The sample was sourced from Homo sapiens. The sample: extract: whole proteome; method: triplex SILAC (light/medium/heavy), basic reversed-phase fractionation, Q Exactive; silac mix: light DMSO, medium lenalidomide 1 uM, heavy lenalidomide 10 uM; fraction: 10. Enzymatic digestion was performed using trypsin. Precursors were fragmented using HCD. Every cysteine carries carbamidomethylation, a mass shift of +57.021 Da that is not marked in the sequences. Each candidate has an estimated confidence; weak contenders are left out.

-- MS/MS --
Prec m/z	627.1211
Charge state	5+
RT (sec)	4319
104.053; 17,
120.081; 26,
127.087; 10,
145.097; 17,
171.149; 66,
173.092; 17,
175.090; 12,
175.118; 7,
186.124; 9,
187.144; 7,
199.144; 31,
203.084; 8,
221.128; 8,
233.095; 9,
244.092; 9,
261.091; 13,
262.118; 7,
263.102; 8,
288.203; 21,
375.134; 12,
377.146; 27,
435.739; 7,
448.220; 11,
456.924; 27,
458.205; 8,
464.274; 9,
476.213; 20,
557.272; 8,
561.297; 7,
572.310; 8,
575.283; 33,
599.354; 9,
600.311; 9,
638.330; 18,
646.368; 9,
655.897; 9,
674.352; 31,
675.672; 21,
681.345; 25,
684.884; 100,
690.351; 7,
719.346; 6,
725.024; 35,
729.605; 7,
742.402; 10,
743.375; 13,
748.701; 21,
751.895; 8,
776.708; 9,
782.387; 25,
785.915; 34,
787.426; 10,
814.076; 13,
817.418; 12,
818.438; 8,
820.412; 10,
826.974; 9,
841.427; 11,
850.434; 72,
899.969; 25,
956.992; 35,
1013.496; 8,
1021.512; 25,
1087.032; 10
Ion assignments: M immonium at 104.053; F immonium at 120.081; internal TA-CO at 145.097; a2 at 171.149; internal TA at 173.092; internal AM-CO at 175.090; y1 at 175.118; b2 at 199.144; internal AM at 203.084; internal ME-CO at 233.095; internal EN at 244.092; internal ME at 261.091; internal GGF at 262.118; internal FD at 263.102; y2 at 288.203; internal MEN at 375.134; internal GGFD at 377.146; y11 3+ at 456.924; y7 2+ at 464.274; b6-H2O at 557.272; y9 2+ at 572.310; b6 at 575.283; y15 3+ at 600.311; y16 3+ at 638.330; b7 at 674.352; y17 3+ at 681.345; y11 2+ at 684.884; y18 3+ at 725.024; y12 2+ at 742.402; y19 3+ at 748.701; y20 3+ at 782.387; y13 2+ at 785.915; y14-H2O 2+ at 841.427; y14 2+ at 850.434; y15 2+ at 899.969; y16 2+ at 956.992; y17 2+ at 1021.512; y18 2+ at 1087.032
Peptide candidates:
1) VVGGFDVLTAMENVESDPKTDRPKEEIR, 99%
PTMs: none
Molecular formula: C134H219N37O47S
Precursor mass error: +2.8 ppm
Backbone bonds with an ion: 17 of 27
Observed mass: 3130.569 Da
Order taken from the database: G3-D6, P18-K19, T20-D21, R22-E26